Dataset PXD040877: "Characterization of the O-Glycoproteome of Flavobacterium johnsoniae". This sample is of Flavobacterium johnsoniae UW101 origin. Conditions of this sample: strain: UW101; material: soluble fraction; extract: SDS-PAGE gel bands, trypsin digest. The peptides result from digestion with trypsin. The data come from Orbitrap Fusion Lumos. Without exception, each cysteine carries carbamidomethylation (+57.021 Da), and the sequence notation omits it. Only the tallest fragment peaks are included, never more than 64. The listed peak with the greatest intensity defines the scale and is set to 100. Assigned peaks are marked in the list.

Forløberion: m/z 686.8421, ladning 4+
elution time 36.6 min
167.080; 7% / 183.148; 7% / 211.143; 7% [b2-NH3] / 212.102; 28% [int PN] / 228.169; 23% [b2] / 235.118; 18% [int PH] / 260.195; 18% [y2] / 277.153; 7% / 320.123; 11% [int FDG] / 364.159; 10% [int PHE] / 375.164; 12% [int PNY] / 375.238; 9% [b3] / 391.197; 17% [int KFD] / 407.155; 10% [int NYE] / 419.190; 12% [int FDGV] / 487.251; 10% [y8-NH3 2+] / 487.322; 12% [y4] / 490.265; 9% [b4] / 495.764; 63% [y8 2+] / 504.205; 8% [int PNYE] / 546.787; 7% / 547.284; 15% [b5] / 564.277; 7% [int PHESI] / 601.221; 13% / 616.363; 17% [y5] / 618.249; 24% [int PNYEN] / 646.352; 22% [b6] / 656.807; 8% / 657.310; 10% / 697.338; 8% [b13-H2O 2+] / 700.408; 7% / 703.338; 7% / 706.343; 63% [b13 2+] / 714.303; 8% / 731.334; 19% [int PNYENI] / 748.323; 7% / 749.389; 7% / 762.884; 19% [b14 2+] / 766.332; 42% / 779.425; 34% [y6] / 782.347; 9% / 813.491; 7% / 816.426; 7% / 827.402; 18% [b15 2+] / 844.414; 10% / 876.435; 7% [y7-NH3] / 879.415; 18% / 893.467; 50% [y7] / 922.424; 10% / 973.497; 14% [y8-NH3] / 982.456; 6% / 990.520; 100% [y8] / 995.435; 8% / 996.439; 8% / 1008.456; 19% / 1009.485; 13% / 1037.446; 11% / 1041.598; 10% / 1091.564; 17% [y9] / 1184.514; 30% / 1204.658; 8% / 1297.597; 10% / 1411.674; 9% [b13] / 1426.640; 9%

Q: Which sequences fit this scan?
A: VKFDGVPHESISDLETPNYENILK - 0.90

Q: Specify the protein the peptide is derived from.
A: starch synthase (Fjoh_0824, A5FLQ9), residues 192 to 215.